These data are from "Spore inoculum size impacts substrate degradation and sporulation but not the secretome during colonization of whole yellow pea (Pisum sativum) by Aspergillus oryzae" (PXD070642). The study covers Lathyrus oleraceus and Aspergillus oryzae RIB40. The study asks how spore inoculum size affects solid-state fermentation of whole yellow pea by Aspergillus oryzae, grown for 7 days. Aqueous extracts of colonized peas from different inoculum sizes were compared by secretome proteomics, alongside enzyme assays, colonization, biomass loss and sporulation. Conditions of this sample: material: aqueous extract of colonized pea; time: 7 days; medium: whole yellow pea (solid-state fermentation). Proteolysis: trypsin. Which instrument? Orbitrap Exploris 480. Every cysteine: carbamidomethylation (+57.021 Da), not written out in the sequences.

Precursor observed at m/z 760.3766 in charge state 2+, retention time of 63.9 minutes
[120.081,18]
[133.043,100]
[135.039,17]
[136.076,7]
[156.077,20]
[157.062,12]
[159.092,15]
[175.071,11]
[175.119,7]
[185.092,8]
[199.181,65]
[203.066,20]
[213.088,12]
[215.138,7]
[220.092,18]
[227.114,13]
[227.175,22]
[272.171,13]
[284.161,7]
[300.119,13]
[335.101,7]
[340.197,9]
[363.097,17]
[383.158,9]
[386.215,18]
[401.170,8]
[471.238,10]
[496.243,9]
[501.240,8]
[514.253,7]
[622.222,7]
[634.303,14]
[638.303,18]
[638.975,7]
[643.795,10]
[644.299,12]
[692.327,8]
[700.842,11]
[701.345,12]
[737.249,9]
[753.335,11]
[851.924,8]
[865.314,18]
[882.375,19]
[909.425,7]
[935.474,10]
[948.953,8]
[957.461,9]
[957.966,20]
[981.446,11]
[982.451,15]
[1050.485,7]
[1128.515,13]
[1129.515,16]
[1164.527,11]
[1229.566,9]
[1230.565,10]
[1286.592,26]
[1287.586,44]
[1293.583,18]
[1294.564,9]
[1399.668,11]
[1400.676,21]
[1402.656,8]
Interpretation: LIENDSTLYMLAH
Reliability: very strong, 99%
Modifications: none
Mass error: -0.1 ppm
Explained intensity: 22%
Cleavages seen: 9 of 12
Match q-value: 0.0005
Measured neutral mass: 1518.739 Da
Order not fixed by the main ion series: S6-L8
Matched peaks:
[120.081,18] [?]
[133.043,100] [?]
[135.039,17] [?]
[136.076,7] [imm Y]
[156.077,20] [y1]
[157.062,12] [?]
[159.092,15] [?]
[175.071,11] [?]
[175.119,7] [?]
[185.092,8] [?]
[199.181,65] [a2]
[203.066,20] [?]
[213.088,12] [?]
[215.138,7] [?]
[220.092,18] [?]
[227.114,13] [y2]
[227.175,22] [b2]
[272.171,13] [?]
[284.161,7] [?]
[300.119,13] [?]
[335.101,7] [?]
[340.197,9] [y3]
[363.097,17] [?]
[383.158,9] [?]
[386.215,18] [?]
[401.170,8] [?]
[471.238,10] [y4]
[496.243,9] [?]
[501.240,8] [?]
[514.253,7] [?]
[622.222,7] [?]
[634.303,14] [y5]
[638.303,18] [?]
[638.975,7] [?]
[643.795,10] [?]
[644.299,12] [?]
[692.327,8] [?]
[700.842,11] [?]
[701.345,12] [?]
[737.249,9] [?]
[753.335,11] [?]
[851.924,8] [?]
[865.314,18] [?]
[882.375,19] [?]
[909.425,7] [?]
[935.474,10] [y8]
[948.953,8] [?]
[957.461,9] [?]
[957.966,20] [?]
[981.446,11] [?]
[982.451,15] [?]
[1050.485,7] [y9]
[1128.515,13] [?]
[1129.515,16] [?]
[1164.527,11] [y10]
[1229.566,9] [?]
[1230.565,10] [?]
[1286.592,26] [?]
[1287.586,44] [?]
[1293.583,18] [y11]
[1294.564,9] [?]
[1399.668,11] [?]
[1400.676,21] [?]
[1402.656,8] [?]